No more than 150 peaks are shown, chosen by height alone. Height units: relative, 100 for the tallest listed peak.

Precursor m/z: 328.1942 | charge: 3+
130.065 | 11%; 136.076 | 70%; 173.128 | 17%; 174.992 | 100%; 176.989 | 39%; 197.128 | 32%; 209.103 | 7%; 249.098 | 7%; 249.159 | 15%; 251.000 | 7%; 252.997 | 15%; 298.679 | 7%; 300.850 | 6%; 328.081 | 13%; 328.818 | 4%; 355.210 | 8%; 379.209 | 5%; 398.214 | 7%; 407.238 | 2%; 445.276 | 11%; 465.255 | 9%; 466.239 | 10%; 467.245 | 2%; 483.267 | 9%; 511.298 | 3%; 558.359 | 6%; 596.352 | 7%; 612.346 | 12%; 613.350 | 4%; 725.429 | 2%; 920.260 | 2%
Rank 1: VASLTLHNK
Estimated confidence: very likely
Chemical formula: C43H75N13O13
Theoretical neutral mass: 981.5607 Da
Intensity explained: 6%
Order taken from the database: V1-S3, H7-K9
Explained peaks: 398.21 [y3], 511.30 [y4], 612.35 [y5], 613.35 [y5 isotope], 725.43 [y6]

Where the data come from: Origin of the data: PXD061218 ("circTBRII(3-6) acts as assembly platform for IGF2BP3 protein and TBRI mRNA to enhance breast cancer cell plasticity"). The biological material was derived from Homo sapiens. Recorded for this sample: strain: MDA-MB-231; material: cell lysate; extract: RNA pull-down with biotinylated antisense probe, on-bead tryptic digest. Protein cleavage by trypsin. The instrument in this experiment was Orbitrap Exploris 480; ions were fragmented by HCD.